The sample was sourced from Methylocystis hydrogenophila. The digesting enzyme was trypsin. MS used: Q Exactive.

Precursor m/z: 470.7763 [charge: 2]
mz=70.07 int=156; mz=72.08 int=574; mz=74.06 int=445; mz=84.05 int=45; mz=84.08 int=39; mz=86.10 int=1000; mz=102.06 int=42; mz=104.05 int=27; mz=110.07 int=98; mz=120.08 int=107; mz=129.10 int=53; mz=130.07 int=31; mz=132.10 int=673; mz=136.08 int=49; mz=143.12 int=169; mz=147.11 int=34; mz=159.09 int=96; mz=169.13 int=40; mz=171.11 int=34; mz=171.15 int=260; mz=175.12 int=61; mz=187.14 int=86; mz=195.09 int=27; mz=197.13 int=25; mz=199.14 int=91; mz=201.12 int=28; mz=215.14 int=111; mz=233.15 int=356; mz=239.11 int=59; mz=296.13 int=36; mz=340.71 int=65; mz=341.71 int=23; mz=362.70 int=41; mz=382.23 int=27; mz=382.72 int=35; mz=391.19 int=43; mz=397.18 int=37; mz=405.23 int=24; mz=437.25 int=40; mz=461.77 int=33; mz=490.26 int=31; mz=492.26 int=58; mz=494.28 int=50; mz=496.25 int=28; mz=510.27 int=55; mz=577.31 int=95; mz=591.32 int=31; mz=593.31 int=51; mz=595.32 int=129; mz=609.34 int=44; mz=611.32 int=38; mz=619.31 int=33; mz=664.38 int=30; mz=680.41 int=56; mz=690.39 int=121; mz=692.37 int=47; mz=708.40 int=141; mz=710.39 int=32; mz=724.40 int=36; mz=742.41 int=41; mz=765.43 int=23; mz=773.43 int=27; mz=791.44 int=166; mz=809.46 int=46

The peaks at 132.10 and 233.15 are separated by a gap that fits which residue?
Between the peaks lies a gap of 101.05, matching threonine (T), for which the residue mass is 101.05.

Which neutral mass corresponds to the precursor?
M = (m/z − 1.00728) × 2 = 939.538 Da.

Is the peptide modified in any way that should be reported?
Nope.

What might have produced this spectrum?
VVTHGTLTL
Confidence: very high
Close rivals: -

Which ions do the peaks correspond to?
132.10 = y1 +L, 233.15 = y2 +T, 742.41 = y7, 199.14 = b2 +VV, 437.25 = b4 +TH, 494.28 = b5 +G, 595.32 = b6 +T, 708.40 = b7 +L, 809.46 = b8 +T, 405.23 = b8^2, 215.14 = y2-18, 724.40 = y7-18, 362.70 = y7-18^2, 577.31 = b6-18, 690.39 = b7-18, 791.44 = b8-18, 171.15 = a2, 680.41 = a7, 461.77 = prec-18^2, 195.09 = internal HG, 201.12 = internal VT, 239.11 = internal TH, 296.13 = internal THG, 397.18 = internal THGT, 72.08 = immonium V, 74.06 = immonium T, 86.10 = immonium L/I, 110.07 = immonium H

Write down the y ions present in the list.
y1, y2 and y7.